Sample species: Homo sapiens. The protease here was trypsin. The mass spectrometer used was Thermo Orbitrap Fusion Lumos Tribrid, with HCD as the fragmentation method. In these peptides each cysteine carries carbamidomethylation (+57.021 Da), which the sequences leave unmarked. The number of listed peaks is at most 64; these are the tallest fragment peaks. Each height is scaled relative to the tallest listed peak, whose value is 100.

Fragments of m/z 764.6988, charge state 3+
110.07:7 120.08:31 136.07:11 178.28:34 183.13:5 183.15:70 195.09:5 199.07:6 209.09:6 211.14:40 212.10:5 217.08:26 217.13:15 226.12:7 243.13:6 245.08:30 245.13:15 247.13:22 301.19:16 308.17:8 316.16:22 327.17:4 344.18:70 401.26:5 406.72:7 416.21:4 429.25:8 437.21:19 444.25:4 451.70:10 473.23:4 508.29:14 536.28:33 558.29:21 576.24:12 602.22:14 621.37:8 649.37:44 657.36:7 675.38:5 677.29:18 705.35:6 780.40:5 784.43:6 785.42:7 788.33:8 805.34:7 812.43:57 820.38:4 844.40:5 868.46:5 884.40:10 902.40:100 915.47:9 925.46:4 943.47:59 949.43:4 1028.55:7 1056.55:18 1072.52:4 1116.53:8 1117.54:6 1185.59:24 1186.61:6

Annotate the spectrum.
301.19 y3+ +GPK, 416.21 y4+ +D, 576.24 y5+ +C, 677.29 y6+ +T, 805.34 y7+ +Q, 902.40 y8+ +P, 451.70 y8++, 1116.53 y10+ +TL, 245.08 b2+ +DE, 820.38 b7+, 949.43 b8+ +E, 884.40 y8-H2O+, 217.08 a2+, 316.16 internal PFA, 327.17 internal PQT, 429.25 internal PFAL, 558.29 internal PFALE, 602.22 internal PQTCD, 657.36 internal PFALEV, 120.08 immonium F

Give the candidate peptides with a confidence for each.
DEFPFALEVQTLPQTCDGPK - near certain, 99%

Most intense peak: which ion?
The signal at m/z 902.40 is annotated y8+: the last 8 residues (PQTCDGPK), charge 1+.

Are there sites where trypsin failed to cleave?
Count: 0.

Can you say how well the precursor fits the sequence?
The mass error is -1.5 ppm, as the calculated m/z is 764.6999.